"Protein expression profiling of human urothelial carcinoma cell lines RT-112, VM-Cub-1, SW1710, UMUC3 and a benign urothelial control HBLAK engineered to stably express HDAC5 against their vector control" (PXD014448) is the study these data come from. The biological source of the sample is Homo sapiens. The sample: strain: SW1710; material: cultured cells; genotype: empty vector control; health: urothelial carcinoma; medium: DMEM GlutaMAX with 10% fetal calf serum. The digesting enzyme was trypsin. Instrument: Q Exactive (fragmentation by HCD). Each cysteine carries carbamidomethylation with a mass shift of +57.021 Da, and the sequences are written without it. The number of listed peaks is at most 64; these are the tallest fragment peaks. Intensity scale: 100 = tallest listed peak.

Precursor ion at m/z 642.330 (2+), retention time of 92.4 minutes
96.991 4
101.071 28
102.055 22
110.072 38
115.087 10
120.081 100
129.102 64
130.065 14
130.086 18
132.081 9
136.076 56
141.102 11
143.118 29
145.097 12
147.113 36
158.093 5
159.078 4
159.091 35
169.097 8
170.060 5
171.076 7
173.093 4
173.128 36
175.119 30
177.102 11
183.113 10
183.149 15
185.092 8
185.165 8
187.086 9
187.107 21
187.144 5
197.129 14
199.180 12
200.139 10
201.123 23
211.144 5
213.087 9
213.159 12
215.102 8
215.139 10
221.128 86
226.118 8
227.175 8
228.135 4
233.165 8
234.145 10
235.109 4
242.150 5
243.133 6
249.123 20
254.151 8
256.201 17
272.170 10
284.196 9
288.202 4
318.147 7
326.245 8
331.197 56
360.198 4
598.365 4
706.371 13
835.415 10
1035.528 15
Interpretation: TFSLEFLDPSK
Confidence: 99%
Next best: -
Modified residues: none
Calculated monoisotopic mass: 1282.6445 Da
Matched intensity: 42%
Residues whose order the peaks leave open: T1-F2, S3-L4, F6-D8
Annotated peaks:
m/z 147.113: y1
m/z 234.145: y2
m/z 331.197: y3
m/z 706.371: y6
m/z 835.415: y7
m/z 1035.528: y9
m/z 249.123: b2
m/z 129.102: y1-H2O
m/z 130.086: y1-NH3
m/z 318.147: b3-H2O
m/z 221.128: a2
m/z 102.055: imm. E
m/z 120.081: imm. F